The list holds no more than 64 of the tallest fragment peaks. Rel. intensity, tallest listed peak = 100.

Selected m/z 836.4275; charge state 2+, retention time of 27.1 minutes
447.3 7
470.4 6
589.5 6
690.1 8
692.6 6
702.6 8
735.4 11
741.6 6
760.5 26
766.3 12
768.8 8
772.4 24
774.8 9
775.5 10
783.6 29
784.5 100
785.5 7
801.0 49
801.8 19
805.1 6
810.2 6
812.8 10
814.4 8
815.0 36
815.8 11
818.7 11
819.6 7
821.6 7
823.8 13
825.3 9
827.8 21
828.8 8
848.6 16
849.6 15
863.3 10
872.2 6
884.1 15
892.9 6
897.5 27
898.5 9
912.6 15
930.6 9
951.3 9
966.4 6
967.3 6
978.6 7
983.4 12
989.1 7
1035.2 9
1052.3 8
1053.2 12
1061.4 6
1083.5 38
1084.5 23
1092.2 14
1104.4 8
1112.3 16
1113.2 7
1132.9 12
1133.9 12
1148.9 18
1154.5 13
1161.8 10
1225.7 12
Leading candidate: KFELAWHALENGEK
Assignment confidence: near certain
Modifications: none | Formula: C77H114N20O22 | Precursor error: -0.7 ppm | Matched intensity: 25% | Source protein: M18 family aminopeptidase (B2M23_19795, A0AAC9QXN0) | Position in protein: 19-32 | Species: Eubacterium limosum | Residues whose order the peaks leave open: F2-L4, L9-E10, N11-K14
Marked peaks:
1083.5: y9
897.5: y8
760.5: y7
772.4: y13^2
1084.5: y9+i
912.6: b7
1154.5: y10
1225.7: b10
983.4: b8
775.5: b6
898.5: y8+i
447.3: y4
966.4: b8-NH3
589.5: b5

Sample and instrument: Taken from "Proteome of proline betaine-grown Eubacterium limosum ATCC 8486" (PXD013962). The sample analysed here came from Eubacterium limosum. Sample conditions: strain: ATCC 8486; material: cells; medium: defined medium with 50 mM proline betaine; treatment: growth substrate proline betaine. Protease used: trypsin. Acquired on Orbitrap Fusion. The fragment scans are low resolution (about ±0.5 m/z).